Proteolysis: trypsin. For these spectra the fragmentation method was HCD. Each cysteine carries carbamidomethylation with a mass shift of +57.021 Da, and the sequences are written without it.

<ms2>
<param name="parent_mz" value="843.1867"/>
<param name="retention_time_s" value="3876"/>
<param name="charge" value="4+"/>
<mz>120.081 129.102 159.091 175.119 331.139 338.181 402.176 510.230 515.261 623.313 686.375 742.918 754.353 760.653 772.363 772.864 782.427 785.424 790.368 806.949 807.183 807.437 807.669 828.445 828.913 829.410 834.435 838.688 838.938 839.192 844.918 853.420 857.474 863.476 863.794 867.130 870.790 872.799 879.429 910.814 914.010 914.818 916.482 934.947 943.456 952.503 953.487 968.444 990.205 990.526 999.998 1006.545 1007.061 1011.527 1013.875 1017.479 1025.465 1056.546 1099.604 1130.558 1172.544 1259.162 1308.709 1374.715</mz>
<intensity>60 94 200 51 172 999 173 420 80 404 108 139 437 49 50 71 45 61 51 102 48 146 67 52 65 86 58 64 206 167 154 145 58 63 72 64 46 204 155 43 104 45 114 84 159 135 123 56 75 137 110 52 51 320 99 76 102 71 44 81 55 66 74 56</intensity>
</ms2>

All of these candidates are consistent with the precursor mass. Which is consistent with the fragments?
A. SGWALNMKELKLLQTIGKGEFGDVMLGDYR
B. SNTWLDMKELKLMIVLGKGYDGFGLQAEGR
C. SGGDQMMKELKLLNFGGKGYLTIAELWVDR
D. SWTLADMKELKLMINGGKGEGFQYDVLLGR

SGWALNMKELKLLQTIGKGEFGDVMLGDYR, candidate A.

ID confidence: very high
Peaks accounted for: y1 at 175.119; y2 at 338.181; y4 at 510.230; y5 at 623.313; y6 at 754.353; y7 at 853.420; y8 at 968.444; y9 at 1025.465; y10 at 1172.544; y14²⁺ at 772.363; y15²⁺ at 828.913; y16²⁺ at 879.429; y17²⁺ at 943.456; y18²⁺ at 999.998; y19²⁺ at 1056.546; y25³⁺ at 952.503; y27³⁺ at 1013.875; y27⁴⁺ at 760.653; b3 at 331.139; b4 at 402.176; b5 at 515.261; b9 at 1017.479; b10 at 1130.558; b12²⁺ at 686.375; b13²⁺ at 742.918; b14²⁺ at 806.949; b15²⁺ at 857.474; b16²⁺ at 914.010; b20²⁺ at 1099.604; b21³⁺ at 782.427; b23²⁺ at 1259.162; b24²⁺ at 1308.709; b24³⁺ at 872.799; b25³⁺ at 916.482; b28³⁺ at 1011.527; y17-NH3²⁺ at 934.947; parent-H2O⁴⁺ at 838.688; parent-NH3⁴⁺ at 838.938; immonium F at 120.081; immonium W at 159.091; y14²⁺ iso1 at 772.864; y15²⁺ iso1 at 829.410; parent-NH3⁴⁺ iso1 at 839.192